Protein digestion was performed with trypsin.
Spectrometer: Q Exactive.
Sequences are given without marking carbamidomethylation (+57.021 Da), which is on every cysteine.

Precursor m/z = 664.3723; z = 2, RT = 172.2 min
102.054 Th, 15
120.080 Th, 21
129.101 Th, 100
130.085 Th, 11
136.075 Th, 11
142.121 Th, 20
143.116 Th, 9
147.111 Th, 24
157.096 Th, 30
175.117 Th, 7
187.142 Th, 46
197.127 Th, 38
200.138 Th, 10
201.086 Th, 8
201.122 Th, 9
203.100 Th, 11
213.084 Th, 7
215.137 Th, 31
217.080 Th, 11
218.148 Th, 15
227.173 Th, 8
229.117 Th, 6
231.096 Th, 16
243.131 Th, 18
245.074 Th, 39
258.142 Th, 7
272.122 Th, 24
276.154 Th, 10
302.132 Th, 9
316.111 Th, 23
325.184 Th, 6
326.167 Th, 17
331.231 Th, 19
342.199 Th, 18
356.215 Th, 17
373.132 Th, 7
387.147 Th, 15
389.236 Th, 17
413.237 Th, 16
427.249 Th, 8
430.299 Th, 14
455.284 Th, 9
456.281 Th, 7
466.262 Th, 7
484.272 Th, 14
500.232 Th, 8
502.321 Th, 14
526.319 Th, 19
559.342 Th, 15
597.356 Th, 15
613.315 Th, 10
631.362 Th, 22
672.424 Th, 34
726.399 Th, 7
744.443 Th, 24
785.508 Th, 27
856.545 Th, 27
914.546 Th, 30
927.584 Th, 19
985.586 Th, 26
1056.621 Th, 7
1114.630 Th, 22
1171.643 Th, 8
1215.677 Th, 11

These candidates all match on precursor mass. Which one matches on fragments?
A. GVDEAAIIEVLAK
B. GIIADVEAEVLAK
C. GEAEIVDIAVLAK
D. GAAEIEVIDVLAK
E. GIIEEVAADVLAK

A - GVDEAAIIEVLAK.

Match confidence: 90%
Ion assignments: y1 +K at 147.111, y2 +A at 218.148, y3 +L at 331.231, y4 +V at 430.299, y5 +E at 559.342, y6 +I at 672.424, y7 +I at 785.508, y8 +A at 856.545, y9 +A at 927.584, y10 +E at 1056.621, y11 +D at 1171.643, b2 +GV at 157.096, b3 +D at 272.122, y1-NH3 at 130.085, y2-H2O at 200.138, y2-NH3 at 201.122, y9-H2O^2+ at 455.284, a2 at 129.101, int. DEA at 316.111, int. IEV at 342.199, int. IIE at 356.215, int. DEAA at 387.147, int. EVLA at 413.237, int. AIIE at 427.249, imm(E) at 102.054
Apparently also in the isolation window: ITEAGLIEILEK, 2+, precursor 664.88. Ions: b2 at 215.137, y2 at 276.154, y3 at 389.236, y4 at 502.321, y5 at 631.362, y6 at 744.443, y8 at 914.546, y9 at 985.586, y10 at 1114.630, y11 at 1215.677